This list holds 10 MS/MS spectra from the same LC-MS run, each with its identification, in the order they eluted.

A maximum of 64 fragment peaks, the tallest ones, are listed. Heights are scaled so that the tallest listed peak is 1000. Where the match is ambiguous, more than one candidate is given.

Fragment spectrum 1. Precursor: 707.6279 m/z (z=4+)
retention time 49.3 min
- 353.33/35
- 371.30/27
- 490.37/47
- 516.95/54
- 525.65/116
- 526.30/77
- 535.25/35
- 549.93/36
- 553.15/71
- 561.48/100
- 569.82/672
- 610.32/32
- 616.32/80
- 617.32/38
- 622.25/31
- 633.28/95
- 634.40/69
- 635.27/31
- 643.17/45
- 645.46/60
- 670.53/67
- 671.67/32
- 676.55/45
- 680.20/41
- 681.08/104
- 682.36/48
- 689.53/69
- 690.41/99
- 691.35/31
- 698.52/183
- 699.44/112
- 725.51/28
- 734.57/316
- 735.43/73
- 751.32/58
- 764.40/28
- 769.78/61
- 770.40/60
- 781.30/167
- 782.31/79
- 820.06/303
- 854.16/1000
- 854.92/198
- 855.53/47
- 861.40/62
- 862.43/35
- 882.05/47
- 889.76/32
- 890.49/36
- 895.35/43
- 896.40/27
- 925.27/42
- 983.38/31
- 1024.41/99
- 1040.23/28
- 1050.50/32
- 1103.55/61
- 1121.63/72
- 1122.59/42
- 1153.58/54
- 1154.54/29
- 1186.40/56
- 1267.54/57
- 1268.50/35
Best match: LASVPSGGPAAAAAPAAGAPAAAPAEAKKEEK
How sure: 90%
Close rivals: none
Precursor mass error: -1.8 ppm
Matched intensity: 53%
Bond coverage: 6 of 31
Observed mass: 2826.482 Da
Fragment annotation: 371.30 -> b4 | 525.65 -> b13^2 | 561.48 -> b14^2 | 569.82 -> y18^3 | 645.46 -> b16^2 | 681.08 -> b17^2 | 734.57 -> y15^2 | 820.06 -> y28^3 or b21-18^2 | 854.16 -> y18^2 | 861.40 -> y7 | 862.43 -> y7 isotope | 890.49 -> b11-18 | 1050.50 -> b13 | 1103.55 -> b14-18 | 1121.63 -> b14 | 1122.59 -> b14 isotope | 1153.58 -> y11-18 | 1154.54 -> y11-18 isotope

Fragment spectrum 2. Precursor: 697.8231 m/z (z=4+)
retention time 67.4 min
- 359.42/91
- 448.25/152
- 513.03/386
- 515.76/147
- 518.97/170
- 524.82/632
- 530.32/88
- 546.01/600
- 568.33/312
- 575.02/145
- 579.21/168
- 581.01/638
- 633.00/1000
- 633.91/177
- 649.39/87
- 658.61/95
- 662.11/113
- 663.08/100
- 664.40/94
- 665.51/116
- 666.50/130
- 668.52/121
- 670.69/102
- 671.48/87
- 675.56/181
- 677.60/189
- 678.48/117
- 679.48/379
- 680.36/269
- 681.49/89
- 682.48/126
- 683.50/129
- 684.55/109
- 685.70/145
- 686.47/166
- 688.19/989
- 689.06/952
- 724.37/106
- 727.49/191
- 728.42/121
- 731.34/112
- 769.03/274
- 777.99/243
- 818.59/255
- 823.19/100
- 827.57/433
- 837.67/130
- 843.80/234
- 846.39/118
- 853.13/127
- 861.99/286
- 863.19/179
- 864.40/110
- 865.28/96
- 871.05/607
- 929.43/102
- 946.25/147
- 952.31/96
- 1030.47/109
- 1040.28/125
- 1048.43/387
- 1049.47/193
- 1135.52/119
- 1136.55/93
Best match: TNHIGHSGYLNC(+57.02)VTVSPDGSLC(+57.02)ASGGK
How sure: 90%
Close rivals: none
Precursor mass error: -2.6 ppm
Matched intensity: 30%
Bond coverage: 5 of 26
Observed mass: 2787.263 Da
Fragment annotation: 448.25 -> b4-18 | 524.82 -> y11^2 | 568.33 -> y12^2 | 579.21 -> y6 | 581.01 -> b16^3 | 668.52 -> y14^2 | 727.49 -> b13^2 | 777.99 -> b14^2 | 827.57 -> b15^2 | 871.05 -> b16^2 | 1030.47 -> y11-18 | 1048.43 -> y11 | 1049.47 -> y11 isotope | 1135.52 -> y12 | 1136.55 -> y12 isotope

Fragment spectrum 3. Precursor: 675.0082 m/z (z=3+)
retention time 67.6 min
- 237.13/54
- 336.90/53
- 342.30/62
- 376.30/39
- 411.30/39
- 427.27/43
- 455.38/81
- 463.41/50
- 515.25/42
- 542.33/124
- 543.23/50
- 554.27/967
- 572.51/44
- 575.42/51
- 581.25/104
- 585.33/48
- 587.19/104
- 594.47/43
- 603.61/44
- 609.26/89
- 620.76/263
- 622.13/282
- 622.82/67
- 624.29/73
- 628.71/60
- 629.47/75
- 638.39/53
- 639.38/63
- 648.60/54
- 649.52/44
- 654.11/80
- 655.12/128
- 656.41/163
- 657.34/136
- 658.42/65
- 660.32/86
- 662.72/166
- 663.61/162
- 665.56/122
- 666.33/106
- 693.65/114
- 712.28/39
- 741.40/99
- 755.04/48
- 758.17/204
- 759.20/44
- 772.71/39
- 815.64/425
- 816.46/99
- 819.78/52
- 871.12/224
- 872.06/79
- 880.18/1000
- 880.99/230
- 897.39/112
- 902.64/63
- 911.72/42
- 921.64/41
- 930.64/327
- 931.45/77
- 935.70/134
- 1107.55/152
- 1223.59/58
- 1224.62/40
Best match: YTEDEELNKTKPIWTR
How sure: 99%
Close rivals: none
Precursor mass error: -1.5 ppm
Matched intensity: 34%
Bond coverage: 9 of 15
Observed mass: 2022.003 Da
Fragment annotation: 237.13 -> a2 | 336.90 -> y5^2 | 572.51 -> y9^2 | 575.42 -> y4 | 587.19 -> y14^3 | 638.39 -> b5 | 693.65 -> y11^2 | 758.17 -> y12^2 | 815.64 -> y13^2 | 871.12 -> y14-18^2 | 880.18 -> y14^2 | 930.64 -> y15^2 | 1223.59 -> b10 | 1224.62 -> b10 isotope

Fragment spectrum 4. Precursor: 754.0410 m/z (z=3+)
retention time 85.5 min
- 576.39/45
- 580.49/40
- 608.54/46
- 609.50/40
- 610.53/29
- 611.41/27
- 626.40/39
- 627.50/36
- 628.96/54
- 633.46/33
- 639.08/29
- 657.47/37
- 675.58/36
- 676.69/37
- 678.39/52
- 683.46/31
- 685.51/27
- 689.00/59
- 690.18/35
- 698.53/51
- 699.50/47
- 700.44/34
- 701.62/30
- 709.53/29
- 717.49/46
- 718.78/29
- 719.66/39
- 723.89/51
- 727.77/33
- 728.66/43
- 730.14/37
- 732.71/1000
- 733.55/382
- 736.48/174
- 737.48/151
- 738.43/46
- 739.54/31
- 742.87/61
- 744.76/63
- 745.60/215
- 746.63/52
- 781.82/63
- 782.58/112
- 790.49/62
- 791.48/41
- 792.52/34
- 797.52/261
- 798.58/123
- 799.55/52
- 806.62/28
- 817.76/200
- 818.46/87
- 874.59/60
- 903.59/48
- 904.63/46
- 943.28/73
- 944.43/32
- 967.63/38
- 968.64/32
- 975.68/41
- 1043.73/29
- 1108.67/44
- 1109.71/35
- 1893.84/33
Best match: LASEIIAVSC(+57.02)GPQQC(+57.02)QETLR
How sure: 90%
Close rivals: none
Precursor mass error: +1.1 ppm
Matched intensity: 36%
Bond coverage: 5 of 19
Observed mass: 2259.101 Da
Fragment annotation: 689.00 -> y11^2 | 698.53 -> b7 | 732.71 -> y12^2 | 781.82 -> y13^2 | 797.52 -> b8 | 798.58 -> b8 isotope | 817.76 -> y14^2 | 1043.73 -> b19^2

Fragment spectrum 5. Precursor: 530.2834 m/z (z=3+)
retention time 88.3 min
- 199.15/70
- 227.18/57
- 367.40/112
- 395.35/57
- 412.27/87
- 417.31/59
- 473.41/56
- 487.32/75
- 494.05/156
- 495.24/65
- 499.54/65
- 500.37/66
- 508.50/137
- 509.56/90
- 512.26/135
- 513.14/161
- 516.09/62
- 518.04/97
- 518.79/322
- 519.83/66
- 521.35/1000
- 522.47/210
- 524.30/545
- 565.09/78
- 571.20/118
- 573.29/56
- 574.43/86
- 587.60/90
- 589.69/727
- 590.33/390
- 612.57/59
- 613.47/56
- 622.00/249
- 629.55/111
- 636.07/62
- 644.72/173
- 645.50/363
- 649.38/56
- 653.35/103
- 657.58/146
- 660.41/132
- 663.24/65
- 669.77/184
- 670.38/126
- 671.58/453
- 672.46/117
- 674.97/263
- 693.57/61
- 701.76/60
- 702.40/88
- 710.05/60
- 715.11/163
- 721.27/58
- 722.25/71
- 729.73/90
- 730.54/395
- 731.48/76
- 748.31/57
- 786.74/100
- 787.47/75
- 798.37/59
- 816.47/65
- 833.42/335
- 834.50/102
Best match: C(+57.02)SVNLANKLEELAK
How sure: 98%
Close rivals: none
Precursor mass error: -0.4 ppm
Matched intensity: 21%
Bond coverage: 6 of 13
Observed mass: 1587.828 Da
Fragment annotation: 508.50 -> y9^2 | 524.30 -> p-18^3 | 574.43 -> b5 | 622.00 -> y11^2 | 645.50 -> b6 | 671.58 -> y12^2 | 702.40 -> y6 | 715.11 -> y13^2

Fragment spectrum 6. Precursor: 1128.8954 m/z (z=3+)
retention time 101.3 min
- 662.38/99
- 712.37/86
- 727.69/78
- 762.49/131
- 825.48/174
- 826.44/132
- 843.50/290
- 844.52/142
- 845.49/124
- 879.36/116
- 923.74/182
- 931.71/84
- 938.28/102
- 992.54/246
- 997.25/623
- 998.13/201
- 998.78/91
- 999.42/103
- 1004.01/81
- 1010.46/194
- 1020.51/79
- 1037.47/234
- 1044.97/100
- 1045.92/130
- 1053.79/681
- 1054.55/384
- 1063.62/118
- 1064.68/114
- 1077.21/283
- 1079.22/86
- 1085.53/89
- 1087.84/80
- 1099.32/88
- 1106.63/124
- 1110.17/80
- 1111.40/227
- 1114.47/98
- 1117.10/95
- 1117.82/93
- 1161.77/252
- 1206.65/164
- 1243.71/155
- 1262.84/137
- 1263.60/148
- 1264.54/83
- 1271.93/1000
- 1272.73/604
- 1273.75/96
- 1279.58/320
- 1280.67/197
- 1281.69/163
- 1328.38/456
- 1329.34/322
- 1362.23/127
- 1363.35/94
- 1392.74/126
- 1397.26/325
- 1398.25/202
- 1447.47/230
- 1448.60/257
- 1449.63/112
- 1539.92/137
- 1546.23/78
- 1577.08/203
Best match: YNDVTHIGYTDLPSRLPTQSSTLYSNNISK
How sure: 90%
Close rivals: none
Precursor mass error: +0.3 ppm
Matched intensity: 43%
Bond coverage: 10 of 29
Observed mass: 3383.664 Da
Fragment annotation: 662.38 -> y6 | 712.37 -> b6-18 | 825.48 -> y7 | 843.50 -> b7 | 844.52 -> b7 isotope | 923.74 -> b16^2 | 997.25 -> y18^2 | 1053.79 -> y19^2 | 1063.62 -> b9 | 1111.40 -> y20^2 | 1161.77 -> y21^2 | 1271.93 -> y23^2 | 1279.58 -> b11 | 1328.38 -> y24^2 | 1362.23 -> b24^2 | 1392.74 -> b12 | 1447.47 -> y26^2 | 1539.92 -> y14 | 1546.23 -> y28-17^2

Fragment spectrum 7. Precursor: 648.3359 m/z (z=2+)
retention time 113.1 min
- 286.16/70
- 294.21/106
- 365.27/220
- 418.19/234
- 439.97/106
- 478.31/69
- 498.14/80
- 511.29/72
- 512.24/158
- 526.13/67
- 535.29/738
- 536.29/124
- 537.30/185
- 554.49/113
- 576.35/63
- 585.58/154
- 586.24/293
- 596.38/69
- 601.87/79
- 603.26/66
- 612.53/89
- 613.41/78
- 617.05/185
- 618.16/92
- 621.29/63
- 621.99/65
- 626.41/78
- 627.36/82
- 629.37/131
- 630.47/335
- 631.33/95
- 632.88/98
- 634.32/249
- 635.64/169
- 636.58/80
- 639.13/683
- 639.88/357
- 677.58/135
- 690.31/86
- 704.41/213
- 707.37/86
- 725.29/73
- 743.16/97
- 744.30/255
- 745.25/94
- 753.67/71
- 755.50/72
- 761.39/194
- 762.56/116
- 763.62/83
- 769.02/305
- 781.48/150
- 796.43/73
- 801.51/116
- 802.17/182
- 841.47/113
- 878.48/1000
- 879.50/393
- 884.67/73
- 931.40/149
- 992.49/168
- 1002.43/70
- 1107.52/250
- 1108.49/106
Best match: STDNPFVGLAFK
How sure: 99%
Close rivals: none
Precursor mass error: +1.2 ppm
Matched intensity: 54%
Bond coverage: 9 of 11
Observed mass: 1294.657 Da
Fragment annotation: 286.16 -> b3-18 | 294.21 -> y2 | 365.27 -> y3 | 418.19 -> b4 | 439.97 -> y8^2 | 478.31 -> y4 | 498.14 -> b5-17 | 535.29 -> y5 | 536.29 -> y5 isotope | 554.49 -> y10^2 | 634.32 -> y6 | 639.13 -> p-18^2 | 744.30 -> b7-17 | 745.25 -> b7-17 isotope | 761.39 -> b7 | 762.56 -> b7 isotope | 781.48 -> y7 | 878.48 -> y8 | 879.50 -> y8 isotope | 931.40 -> b9 | 992.49 -> y9 | 1002.43 -> b10 | 1107.52 -> y10 | 1108.49 -> y10 isotope

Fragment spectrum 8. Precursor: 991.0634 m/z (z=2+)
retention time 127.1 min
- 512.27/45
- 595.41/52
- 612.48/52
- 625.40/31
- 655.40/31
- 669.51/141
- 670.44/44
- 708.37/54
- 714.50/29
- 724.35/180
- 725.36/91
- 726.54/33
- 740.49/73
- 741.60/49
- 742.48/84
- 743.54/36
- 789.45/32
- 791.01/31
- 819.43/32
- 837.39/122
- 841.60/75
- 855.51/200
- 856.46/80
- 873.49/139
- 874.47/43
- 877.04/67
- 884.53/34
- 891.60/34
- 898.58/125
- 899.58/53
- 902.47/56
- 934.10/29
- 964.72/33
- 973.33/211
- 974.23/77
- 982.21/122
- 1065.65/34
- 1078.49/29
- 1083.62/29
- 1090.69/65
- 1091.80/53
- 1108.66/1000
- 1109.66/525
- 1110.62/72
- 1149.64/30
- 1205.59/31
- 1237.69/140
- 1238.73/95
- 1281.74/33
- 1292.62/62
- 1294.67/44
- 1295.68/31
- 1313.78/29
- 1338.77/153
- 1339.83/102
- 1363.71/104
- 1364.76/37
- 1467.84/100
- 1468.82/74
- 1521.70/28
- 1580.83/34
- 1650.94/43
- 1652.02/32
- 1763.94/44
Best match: ISISLETEPLGTAGPLALAK
How sure: 99%
Close rivals: none
Precursor mass error: -1.0 ppm
Matched intensity: 66%
Bond coverage: 10 of 19
Observed mass: 1980.112 Da
Fragment annotation: 595.41 -> y6-17 | 612.48 -> y6 | 625.40 -> b6-18 | 669.51 -> y7 | 670.44 -> y7 isotope | 740.49 -> y8 | 791.01 -> y16^2 | 841.60 -> y9 | 855.51 -> b8-18 | 856.46 -> b8-18 isotope | 873.49 -> b8 | 874.47 -> b8 isotope | 898.58 -> y10 | 899.58 -> y10 isotope | 982.21 -> p-18^2 | 1065.65 -> b10-18 | 1083.62 -> b10 | 1090.69 -> y12-18 | 1091.80 -> y12-18 isotope | 1108.66 -> y12 | 1109.66 -> y12 isotope | 1237.69 -> y13 | 1238.73 -> y13 isotope | 1294.67 -> b13-18 | 1295.68 -> b13-18 isotope | 1338.77 -> y14 | 1339.83 -> y14 isotope | 1467.84 -> y15 | 1468.82 -> y15 isotope | 1580.83 -> y16

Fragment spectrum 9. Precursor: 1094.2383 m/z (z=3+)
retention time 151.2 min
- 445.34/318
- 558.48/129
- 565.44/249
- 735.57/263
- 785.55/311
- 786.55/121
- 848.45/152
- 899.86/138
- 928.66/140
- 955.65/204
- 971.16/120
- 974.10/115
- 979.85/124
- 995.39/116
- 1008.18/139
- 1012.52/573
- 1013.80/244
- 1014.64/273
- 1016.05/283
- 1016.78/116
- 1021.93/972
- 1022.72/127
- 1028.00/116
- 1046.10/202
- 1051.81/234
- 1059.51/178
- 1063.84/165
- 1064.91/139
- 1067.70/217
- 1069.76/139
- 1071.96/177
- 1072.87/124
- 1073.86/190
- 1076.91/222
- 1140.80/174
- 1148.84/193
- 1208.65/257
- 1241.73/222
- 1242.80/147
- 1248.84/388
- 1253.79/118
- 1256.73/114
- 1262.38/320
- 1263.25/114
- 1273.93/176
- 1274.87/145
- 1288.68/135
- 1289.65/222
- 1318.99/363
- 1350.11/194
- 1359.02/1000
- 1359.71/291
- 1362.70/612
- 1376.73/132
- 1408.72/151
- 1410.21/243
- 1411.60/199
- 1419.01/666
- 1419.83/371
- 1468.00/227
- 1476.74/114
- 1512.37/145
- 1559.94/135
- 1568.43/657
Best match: TVPPAVPGVTFLSGGQSEEDATQNLNLINAIK
How sure: 90%
Close rivals: none
Precursor mass error: -1.7 ppm
Matched intensity: 31%
Bond coverage: 10 of 31
Observed mass: 3279.693 Da
Fragment annotation: 445.34 -> y4 | 558.48 -> y5 | 565.44 -> b6 | 785.55 -> y7 | 786.55 -> y7 isotope | 979.85 -> y18^2 | 1008.18 -> y19^2 | 1012.52 -> y9 | 1051.81 -> y20^2 | 1140.80 -> y10 | 1241.73 -> y11 | 1242.80 -> y11 isotope | 1248.84 -> b25^2 | 1359.02 -> y26^2 | 1419.01 -> b28^2

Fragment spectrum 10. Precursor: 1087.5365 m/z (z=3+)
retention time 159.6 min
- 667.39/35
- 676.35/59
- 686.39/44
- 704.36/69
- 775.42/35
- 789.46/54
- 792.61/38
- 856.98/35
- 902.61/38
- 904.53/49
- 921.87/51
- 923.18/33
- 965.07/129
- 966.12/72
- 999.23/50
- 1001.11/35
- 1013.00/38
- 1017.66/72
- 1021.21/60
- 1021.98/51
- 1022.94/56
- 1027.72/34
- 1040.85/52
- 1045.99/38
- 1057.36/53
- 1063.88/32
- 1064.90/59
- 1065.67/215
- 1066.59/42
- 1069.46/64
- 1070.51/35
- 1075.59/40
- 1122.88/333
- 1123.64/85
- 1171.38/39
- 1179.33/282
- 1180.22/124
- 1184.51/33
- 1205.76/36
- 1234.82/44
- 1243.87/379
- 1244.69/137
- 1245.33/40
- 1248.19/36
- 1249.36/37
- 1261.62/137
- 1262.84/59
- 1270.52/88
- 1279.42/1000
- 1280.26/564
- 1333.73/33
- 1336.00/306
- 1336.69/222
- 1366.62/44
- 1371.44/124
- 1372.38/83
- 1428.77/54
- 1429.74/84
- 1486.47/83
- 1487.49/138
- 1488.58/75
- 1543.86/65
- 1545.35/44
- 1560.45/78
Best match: AAFDDAIAELDSLSEESYKDSTLIM(+15.99)QLLR
How sure: 99%
Close rivals: none
Precursor mass error: +2.2 ppm
Matched intensity: 52%
Bond coverage: 17 of 28
Observed mass: 3259.588 Da
Fragment annotation: 686.39 -> b7-18 | 704.36 -> b7 | 775.42 -> b8 | 789.46 -> y6 | 856.98 -> y14^2 | 902.61 -> y7 | 904.53 -> b9 | 965.07 -> y16^2 | 1017.66 -> b10 | 1122.88 -> y19^2 | 1179.33 -> y20^2 | 1205.76 -> y10 | 1243.87 -> y21^2 | 1270.52 -> y22-18^2 or y22-17^2 | 1279.42 -> y22^2 | 1333.73 -> y11 | 1336.00 -> y23^2 | 1366.62 -> b25^2 | 1371.44 -> y24^2 | 1428.77 -> y25^2 | 1486.47 -> y26^2 | 1487.49 -> b27^2 | 1543.86 -> b28^2

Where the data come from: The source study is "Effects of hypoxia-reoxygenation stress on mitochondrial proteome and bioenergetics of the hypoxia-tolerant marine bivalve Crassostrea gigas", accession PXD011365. organism=Magallana gigas. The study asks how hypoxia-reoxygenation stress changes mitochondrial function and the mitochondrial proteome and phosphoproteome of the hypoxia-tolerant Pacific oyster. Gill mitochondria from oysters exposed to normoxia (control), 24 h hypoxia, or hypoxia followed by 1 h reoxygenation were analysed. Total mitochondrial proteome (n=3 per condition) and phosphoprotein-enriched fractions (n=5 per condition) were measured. Sample conditions: material: gill mitochondria; extract: phosphoprotein-enriched mitochondrial proteins. For digestion, trypsin was used. The peptide ions were fragmented by CID. The fragment scans are low resolution (about ±0.5 m/z).